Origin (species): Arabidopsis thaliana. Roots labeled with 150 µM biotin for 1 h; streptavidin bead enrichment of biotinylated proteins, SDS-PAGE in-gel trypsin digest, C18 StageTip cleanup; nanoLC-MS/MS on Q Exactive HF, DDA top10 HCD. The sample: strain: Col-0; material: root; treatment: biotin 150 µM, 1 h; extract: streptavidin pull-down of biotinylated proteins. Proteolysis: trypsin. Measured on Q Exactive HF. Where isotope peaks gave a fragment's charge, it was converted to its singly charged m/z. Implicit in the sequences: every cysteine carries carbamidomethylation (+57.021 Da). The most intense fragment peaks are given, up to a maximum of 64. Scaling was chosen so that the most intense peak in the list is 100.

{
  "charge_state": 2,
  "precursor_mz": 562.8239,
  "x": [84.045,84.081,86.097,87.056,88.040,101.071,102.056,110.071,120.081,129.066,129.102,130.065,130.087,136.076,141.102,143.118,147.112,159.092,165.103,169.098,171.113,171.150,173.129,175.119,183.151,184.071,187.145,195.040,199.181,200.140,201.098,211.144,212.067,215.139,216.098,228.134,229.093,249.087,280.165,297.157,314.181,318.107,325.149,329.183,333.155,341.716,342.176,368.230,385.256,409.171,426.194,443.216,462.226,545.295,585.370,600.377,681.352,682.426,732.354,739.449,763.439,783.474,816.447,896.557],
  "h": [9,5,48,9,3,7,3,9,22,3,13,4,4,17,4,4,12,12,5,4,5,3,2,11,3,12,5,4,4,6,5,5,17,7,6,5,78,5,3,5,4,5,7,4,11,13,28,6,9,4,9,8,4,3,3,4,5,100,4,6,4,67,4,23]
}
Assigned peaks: 175.12 y1, 385.26 y3, 585.37 y5, 682.43 y6, 341.72 y6++, 783.47 y7, 896.56 y8, 229.09 b2, 342.18 b3, 368.23 y3-NH3, 212.07 b2-NH3, 325.15 b3-NH3, 426.19 b4-NH3, 87.06 a1, 201.10 a2, 314.18 a3, 183.15 internal-LP-CO, 187.15 internal-IT-CO, 200.14 internal-NI-CO, 211.14 internal-LP, 215.14 internal-IT, 228.13 internal-NI, 329.18 internal-NIT, 86.10 Imm-L/I
Likeliest peptide: NNITPSLPLR, probability 0.99
PTMs: none; Mass error: -1.5 ppm; Share of listed intensity explained: 65%; Bonds covered: 6 of 9; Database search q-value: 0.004; Specificity: one end was not made by the enzyme; Order taken from the database: S6-L7, P8-L9